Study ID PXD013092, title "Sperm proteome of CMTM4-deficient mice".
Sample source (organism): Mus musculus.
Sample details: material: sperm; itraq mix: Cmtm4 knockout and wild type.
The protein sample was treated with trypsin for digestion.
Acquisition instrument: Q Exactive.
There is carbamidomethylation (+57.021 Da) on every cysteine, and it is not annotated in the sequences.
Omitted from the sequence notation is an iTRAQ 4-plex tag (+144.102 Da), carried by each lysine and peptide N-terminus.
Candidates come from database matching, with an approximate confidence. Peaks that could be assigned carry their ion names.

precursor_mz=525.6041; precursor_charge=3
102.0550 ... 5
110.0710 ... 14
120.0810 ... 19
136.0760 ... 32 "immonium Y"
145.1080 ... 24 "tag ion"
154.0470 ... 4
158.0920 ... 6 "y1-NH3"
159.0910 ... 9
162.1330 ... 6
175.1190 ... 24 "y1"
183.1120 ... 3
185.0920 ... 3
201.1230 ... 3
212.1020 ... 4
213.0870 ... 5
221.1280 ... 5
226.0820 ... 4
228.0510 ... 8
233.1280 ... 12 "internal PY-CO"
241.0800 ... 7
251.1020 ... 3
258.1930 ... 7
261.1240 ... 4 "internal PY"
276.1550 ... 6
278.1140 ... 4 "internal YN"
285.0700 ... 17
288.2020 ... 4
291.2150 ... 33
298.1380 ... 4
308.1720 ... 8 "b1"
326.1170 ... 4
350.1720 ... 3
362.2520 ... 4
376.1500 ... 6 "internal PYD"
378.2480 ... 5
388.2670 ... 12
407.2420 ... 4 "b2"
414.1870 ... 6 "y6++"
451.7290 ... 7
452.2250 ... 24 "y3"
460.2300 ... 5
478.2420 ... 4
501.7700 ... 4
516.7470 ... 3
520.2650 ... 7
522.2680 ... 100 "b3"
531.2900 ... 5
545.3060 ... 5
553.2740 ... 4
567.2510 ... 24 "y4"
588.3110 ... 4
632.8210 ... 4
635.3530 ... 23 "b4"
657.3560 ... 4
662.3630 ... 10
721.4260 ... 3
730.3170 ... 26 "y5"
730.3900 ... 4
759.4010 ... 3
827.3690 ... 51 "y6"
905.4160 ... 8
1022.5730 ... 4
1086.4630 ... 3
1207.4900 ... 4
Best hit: YVDILPYDYNR [near certain, 99%]
Calculated mass: 1573.7898 Da | Mass error: +0.4 ppm | Share of listed intensity explained: 56% | Bonds covered: 9 of 10 | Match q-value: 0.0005 | Order taken from the database: Y9-N10